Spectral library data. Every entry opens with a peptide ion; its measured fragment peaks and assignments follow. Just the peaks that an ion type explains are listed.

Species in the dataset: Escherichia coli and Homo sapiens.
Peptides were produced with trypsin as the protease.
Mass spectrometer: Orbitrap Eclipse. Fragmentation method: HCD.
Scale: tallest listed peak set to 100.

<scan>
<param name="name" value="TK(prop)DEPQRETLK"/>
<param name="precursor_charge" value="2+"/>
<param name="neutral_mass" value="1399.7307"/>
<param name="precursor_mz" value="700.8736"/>
<mass>129.102 130.086 147.112 260.197 286.176 383.193 401.203 520.752 530.247 562.272 571.277 650.348 691.869 871.498 982.529 1000.541 1040.501 1115.567 1141.548 1226.638 1254.630</mass>
<y>44 14 57 34 62 13 58 18 18 30 20 18 49 93 16 41 18 100 25 18 39</y>
<ann>"y1-H2O" "y1-NH3" "y1" "y2" "b2" "b3-H2O" "b3" "b8(2+)" "b4" "b9-H2O(2+)" "b9(2+)" "y10(2+)" "precursor-H2O(2+)" "y7" "y8-H2O" "y8" "b8" "y9" "b9" "a10" "b10"</ann>
</scan>
Conf.: 90%